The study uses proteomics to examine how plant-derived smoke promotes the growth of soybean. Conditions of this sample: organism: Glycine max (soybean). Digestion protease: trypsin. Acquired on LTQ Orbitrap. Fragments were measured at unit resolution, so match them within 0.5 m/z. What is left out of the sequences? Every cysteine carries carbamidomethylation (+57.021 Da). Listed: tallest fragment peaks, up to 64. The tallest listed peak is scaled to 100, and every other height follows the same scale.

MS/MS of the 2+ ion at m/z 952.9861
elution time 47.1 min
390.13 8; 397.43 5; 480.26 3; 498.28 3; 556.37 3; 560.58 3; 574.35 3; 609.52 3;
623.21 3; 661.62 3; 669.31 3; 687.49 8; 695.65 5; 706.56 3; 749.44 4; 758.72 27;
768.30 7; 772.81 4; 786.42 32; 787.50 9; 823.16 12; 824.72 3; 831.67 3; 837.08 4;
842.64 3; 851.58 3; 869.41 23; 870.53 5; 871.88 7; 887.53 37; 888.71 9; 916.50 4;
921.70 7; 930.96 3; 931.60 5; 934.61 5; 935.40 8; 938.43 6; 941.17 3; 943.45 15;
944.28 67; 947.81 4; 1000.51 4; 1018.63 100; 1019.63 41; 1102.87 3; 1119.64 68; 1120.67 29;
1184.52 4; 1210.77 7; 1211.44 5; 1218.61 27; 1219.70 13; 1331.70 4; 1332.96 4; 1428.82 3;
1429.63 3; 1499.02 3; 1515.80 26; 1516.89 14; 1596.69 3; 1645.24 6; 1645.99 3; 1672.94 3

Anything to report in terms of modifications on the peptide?
No reportable modification.

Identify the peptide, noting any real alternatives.
* YPEPSLVTPPEFASVGSK: 99%

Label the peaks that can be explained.
  390.13 b3 or y4
  556.37 b5-H2O
  560.58 y11²⁺
  574.35 b5
  669.31 b6-H2O
  687.49 b6
  758.72 y15²⁺
  786.42 b7
  787.50 b7+i
  823.16 y16²⁺
  869.41 b8-H2O
  870.53 b8-H2O+i
  887.53 b8
  888.71 b8+i
  921.70 y9
  944.28 precursor-H2O²⁺
  1000.51 y10-H2O
  1018.63 y10
  1019.63 y10+i
  1119.64 y11
  1120.67 y11+i
  1210.77 b11
  1218.61 y12
  1219.70 y12+i
  1331.70 y13
  1428.82 b13
  1429.63 b13+i
  1515.80 y15 or b14

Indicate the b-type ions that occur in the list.
b5, b6, b7, b8, b11 and b13.

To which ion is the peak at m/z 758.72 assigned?
The peak at m/z 758.72 is assigned to y15²⁺, which represents the last 15 residues (PSLVTPPEFASVGSK), charge 2+.

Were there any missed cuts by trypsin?
No, none.

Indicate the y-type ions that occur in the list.
y9, y10, y11, y12, y13, y15 and y16.